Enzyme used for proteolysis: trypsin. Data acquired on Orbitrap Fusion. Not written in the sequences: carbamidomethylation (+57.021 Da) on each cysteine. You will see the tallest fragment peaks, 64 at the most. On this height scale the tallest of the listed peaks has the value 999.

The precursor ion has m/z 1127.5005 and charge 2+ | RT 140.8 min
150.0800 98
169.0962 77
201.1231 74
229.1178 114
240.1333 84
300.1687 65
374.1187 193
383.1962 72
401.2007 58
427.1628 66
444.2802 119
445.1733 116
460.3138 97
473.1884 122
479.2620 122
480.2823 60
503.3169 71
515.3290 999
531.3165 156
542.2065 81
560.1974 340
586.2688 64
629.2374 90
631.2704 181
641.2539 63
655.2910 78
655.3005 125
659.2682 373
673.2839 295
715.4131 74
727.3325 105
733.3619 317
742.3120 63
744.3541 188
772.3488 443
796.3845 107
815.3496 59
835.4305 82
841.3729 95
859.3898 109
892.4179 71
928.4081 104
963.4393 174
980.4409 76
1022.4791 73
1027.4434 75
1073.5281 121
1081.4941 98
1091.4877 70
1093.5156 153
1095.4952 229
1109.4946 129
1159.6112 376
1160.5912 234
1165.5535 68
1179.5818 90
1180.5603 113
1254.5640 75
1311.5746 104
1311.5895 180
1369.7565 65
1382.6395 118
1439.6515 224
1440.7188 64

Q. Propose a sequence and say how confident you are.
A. VEVTAEDAGAGYQADMDSPVTK, fairly confident, 90%

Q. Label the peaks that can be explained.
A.
a2	201.1231
b2	229.1178
y4	444.2802
y5	531.3165
b7	744.3541
y8	892.4179
y9	963.4393
y10	1091.4877
y11	1254.5640
y12	1311.5895
y13	1382.6395
y14	1439.6515

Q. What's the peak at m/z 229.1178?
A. Assignment for m/z 229.1178: b2, i.e. the first 2 residues (VE), charge 1+.

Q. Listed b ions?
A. b2 and b7.

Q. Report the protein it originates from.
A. Peptidase, ArgE/DapE family (NCTC9935_00492, A0A2X0TZL9), residues 364 to 385; the same sequence is also encoded elsewhere (other genes: 2).